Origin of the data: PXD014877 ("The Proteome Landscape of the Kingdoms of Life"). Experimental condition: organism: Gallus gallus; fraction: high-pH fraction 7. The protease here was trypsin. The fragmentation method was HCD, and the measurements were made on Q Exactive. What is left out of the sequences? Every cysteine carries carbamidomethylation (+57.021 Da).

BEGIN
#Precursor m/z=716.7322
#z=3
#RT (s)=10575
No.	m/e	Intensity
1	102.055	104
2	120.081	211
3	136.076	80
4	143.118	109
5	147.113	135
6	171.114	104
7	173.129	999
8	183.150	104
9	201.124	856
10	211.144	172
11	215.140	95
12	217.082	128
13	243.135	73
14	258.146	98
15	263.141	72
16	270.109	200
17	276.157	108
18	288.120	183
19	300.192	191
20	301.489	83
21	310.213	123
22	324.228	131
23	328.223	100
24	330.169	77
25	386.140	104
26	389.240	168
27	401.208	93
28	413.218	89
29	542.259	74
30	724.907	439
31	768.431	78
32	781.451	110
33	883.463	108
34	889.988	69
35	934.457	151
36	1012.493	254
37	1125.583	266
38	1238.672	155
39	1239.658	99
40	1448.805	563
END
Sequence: SLVASELPLLIEDLLEHEK (99%)
Mods: none
Molecular formula: C97H162N22O32
Error: +1.0 ppm
Bonds covered: 13 of 18
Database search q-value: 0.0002
Measured neutral mass: 2147.175 Da
Order not fixed by the main ion series: S1-L2, A4-E6, P8-L9
Peak labels:
- 102.06: immonium E
- 143.12: int VA-CO
- 147.11: y1+
- 171.11: int VA
- 173.13: a2+
- 183.15: int LP-CO
- 201.12: b2+
- 211.14: int LP
- 215.14: int EL-CO
- 217.08: int SE
- 243.14: int EL
- 258.15: y2-H2O+
- 270.11: int ASE-H2O
- 276.16: y2+
- 288.12: int ASE
- 300.19: b3+
- 324.23: int LPL
- 330.17: int SEL
- 401.21: int ASEL
- 413.22: y3+
- 542.26: y4+
- 724.91: y12++
- 768.43: y6+
- 781.45: y13++
- 883.46: y7+
- 1012.49: y8+
- 1125.58: y9+
- 1238.67: y10+
- 1448.81: y12+